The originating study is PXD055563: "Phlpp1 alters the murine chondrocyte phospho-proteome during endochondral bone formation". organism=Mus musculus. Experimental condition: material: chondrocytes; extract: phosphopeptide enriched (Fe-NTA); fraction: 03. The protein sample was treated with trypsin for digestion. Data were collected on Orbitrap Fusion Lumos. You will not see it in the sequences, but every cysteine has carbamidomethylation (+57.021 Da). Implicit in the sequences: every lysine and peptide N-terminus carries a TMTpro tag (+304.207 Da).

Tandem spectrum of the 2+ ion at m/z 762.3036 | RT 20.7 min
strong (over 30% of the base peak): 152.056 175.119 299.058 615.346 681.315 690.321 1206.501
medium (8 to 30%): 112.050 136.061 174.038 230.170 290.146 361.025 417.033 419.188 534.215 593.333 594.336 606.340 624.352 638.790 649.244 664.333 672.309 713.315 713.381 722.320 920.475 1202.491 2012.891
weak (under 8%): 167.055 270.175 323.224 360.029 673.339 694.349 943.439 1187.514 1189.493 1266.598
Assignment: M[+15.9949]QNT[+79.9663]DDEDR
Match probability: 0.99
Chemical formula: C49[13C]7H92N15[15N]2O28PS | Calculated monoisotopic mass: 1522.5932 Da | Error: -0.3 ppm | Cleavages seen: 6 of 8 | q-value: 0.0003 | Protein match: RNA polymerase-associated protein LEO1 (Leo1, Q5XJE5) | Location: 186-194 | Protein's organism: Mus musculus
Annotation:
* 175.119 = y1
* 290.146 = y2
* 419.188 = y3
* 534.215 = y4
* 649.244 = y5
* 694.349 = b3
* 713.315 = parent-H3PO4^2